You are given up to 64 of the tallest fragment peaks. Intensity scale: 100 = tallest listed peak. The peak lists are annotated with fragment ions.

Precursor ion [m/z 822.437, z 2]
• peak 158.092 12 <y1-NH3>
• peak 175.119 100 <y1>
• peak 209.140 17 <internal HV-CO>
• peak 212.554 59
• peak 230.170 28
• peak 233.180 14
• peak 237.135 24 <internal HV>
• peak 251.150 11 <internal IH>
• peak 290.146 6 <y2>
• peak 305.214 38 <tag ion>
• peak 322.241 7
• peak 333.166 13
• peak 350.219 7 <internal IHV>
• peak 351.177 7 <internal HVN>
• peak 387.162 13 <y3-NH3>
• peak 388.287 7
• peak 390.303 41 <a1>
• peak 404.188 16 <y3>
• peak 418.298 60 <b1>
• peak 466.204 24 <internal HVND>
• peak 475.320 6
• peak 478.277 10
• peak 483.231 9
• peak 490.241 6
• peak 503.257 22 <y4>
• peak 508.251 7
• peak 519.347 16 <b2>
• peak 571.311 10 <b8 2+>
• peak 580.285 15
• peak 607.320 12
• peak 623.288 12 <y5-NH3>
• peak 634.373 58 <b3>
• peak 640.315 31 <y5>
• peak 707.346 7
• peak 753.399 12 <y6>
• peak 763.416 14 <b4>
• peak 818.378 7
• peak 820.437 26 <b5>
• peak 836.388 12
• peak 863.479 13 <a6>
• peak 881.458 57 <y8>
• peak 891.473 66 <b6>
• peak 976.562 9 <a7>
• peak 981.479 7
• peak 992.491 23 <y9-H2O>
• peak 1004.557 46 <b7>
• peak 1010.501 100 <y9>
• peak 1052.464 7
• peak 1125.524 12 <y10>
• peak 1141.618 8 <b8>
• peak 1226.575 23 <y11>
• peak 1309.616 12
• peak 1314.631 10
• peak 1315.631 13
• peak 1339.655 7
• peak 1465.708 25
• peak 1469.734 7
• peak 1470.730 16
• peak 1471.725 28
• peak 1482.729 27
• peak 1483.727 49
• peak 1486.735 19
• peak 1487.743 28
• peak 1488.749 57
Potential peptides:
1. (+304.21)-LTDEGAIHVNDR [99%]
Modifications: a TMTpro tag on the N-terminus
Monoisotopic mass: 1642.8599 Da
Share of listed intensity explained: 64%
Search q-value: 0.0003
From protein: SEC24 homolog B, COPII coat complex component (Sec24b, A0ABK0LR69)
Residues: 1143-1154
Organism: Rattus norvegicus

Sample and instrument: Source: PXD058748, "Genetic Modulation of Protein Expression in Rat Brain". Species: Rattus norvegicus. Sample conditions: material: whole brain. Digestion enzyme: trypsin. The measurements used Orbitrap Fusion as the mass spectrometer and HCD for fragmentation.